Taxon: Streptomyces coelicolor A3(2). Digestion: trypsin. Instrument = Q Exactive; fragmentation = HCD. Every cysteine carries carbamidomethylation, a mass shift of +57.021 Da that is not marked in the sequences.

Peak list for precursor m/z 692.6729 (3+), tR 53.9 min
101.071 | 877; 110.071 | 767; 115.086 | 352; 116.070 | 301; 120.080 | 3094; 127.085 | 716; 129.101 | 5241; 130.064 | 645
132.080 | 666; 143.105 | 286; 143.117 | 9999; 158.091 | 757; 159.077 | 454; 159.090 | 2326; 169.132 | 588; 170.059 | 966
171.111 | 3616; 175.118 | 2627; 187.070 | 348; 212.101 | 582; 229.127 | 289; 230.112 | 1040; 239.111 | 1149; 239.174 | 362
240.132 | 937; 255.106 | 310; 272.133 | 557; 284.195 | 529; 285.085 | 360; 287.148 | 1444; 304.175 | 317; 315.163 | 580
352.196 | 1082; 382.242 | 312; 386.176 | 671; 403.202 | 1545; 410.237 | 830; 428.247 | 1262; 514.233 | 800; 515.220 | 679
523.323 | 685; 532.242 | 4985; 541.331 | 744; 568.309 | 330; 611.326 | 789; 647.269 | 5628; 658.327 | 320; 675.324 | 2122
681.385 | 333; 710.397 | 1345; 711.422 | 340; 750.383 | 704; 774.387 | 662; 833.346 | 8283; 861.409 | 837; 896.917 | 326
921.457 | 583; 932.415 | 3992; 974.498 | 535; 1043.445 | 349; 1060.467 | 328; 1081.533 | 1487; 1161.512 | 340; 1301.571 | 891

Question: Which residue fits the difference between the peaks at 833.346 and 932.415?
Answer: Peak-to-peak difference 99.069; matches valine (V), residue mass 99.068.

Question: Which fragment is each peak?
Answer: 101.071 -> Q immonium; 143.117 -> a2; 158.091 -> y1-NH3; 159.077 -> internal GE-CO; 159.090 -> W immonium; 171.111 -> b2; 175.118 -> y1; 187.070 -> internal GE; 212.101 -> internal TQ-H2O; 230.112 -> internal TQ; 272.133 -> y2-NH3; 284.195 -> b3; 315.163 -> internal GEK; 386.176 -> y3-NH3; 403.202 -> y3; 428.247 -> internal LGEK; 514.233 -> y4-H2O; 515.220 -> y4-NH3; 532.242 -> y4; 647.269 -> y5; 833.346 -> y6; 896.917 -> y15++; 932.415 -> y7; 1043.445 -> y8-NH3; 1060.467 -> y8; 1161.512 -> y9; 1301.571 -> y11-CH4SO

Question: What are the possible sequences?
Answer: GILGEKLGM[Oxidation]TQVWDENNR
Confidence in the match: 99%

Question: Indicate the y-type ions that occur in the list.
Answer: y1, y3, y4, y5, y6, y7, y8, y9 and y15.

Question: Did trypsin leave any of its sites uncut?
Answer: 1 skipped, after K6.

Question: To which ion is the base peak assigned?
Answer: You are looking at a2 at m/z 143.117, which corresponds to the first 2 residues (GI), charge 1+, minus CO.